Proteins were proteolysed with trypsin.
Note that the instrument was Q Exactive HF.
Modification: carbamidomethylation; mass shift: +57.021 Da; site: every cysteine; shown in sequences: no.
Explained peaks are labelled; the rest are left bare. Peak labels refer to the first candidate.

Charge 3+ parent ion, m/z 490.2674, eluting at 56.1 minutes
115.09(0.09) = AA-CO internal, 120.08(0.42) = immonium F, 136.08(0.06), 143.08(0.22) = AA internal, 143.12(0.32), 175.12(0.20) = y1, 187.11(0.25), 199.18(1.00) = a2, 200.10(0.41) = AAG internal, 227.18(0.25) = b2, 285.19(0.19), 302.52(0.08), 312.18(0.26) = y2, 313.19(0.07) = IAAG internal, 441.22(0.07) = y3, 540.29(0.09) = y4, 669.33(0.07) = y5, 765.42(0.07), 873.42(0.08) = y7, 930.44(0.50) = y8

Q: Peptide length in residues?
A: Number of residues: 14.

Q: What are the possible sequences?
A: LIAAGLGGFEVEHR, almost certain

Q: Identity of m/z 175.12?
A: For m/z 175.12, the assignment is y1: the last residue (R), charge 1+.

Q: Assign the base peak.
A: m/z 199.18, ion a2, the first 2 residues (LI), charge 1+, minus CO.